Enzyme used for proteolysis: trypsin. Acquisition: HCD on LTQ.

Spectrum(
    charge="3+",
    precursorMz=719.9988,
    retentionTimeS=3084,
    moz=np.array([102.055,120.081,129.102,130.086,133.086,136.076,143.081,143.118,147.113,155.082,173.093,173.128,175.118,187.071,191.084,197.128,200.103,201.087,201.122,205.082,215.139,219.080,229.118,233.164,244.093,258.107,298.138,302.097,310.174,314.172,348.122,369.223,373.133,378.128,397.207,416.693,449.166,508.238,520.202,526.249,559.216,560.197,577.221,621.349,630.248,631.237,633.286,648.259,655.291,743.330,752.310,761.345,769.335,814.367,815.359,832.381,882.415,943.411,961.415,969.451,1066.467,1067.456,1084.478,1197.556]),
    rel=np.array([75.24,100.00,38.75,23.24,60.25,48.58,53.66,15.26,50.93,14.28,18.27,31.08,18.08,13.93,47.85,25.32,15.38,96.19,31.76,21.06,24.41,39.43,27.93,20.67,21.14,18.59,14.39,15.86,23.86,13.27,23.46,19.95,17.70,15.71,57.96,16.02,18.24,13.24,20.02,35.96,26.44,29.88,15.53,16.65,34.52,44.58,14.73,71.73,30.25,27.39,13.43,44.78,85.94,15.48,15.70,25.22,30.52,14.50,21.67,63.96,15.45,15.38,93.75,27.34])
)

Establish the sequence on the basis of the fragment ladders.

From precursor m/z 719.9988 and charge 3+, the neutral mass comes to 2156.975 Da.

y-ion ladder, read starting at the C-terminus, from H2O plus a proton (19.018):
y1 147.113: +128.095 = K
y2 310.174: +163.061 = Y
y3 397.207: +87.033 = S
y4 526.249: +129.042 = E
y5 655.291: +129.042 = E
y6 769.335: +114.044 = N
y7 882.415: +113.080 = L/I
y8 969.451: +87.036 = S
y9 1084.478: +115.027 = D
y10 1197.556: +113.078 = L/I
Gap from the last y ion to MH+: 960.43 = unidentified residues

Take a proton (1.007) as the start and read the b series from the N-terminus:
b2 200.103: +199.096 = a gap, perhaps A + Q
b? 577.221: +377.118 = unidentified residues
b? 648.259: +71.038 = A
b? 761.345: +113.086 = L/I
b? 832.381: +71.036 = A
b? 961.415: +129.034 = E

Reading, N- to C-terminus: [199.096 Da][377.118 Da]ALAELDSLNEESYK (unresolved stretches are given as masses). I and L are not distinguished.

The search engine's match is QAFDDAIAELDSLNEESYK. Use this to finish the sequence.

The gap of 199.096 is QA, calculated 199.096.
The gap of 377.118 is FDD, calculated 377.122.
Total: 2156.975 Da calculated, 2156.975 Da from the precursor.

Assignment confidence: secure
Peak assignments:
- y1+, 147.113
- y2+, 310.174
- y3+, 397.207
- y4+, 526.249
- y5+, 655.291
- y6+, 769.335
- y7+, 882.415
- y8+, 969.451
- y9+, 1084.478
- y10+, 1197.556
- b2+, 200.103
- b5+, 577.221
- b6+, 648.259
- b7+, 761.345
- b8+, 832.381
- b9+, 961.415
- y1-H2O+, 129.102
- y1-NH3+, 130.086
- y4-H2O+, 508.238
- y6-NH3+, 752.310
- y9-H2O+, 1066.467
- y9-NH3+, 1067.456
- b5-H2O+, 559.216
- b5-NH3+, 560.197
- b6-H2O+, 630.248
- b6-NH3+, 631.237
- b7-H2O+, 743.330
- b8-H2O+, 814.367
- b8-NH3+, 815.359
- b9-H2O+, 943.411
- int AE-CO, 173.093
- int SL-CO, 173.128
- int DA, 187.071
- int AE, 201.087
- int SL, 201.122
- int LD, 229.118
- int NE, 244.093
- int DDA, 302.097
- int IAE, 314.172
- int NEE, 373.133
- int FDD, 378.128
- int AFDD, 449.166
- imm(E), 102.055
- imm(F), 120.081
- imm(Y), 136.076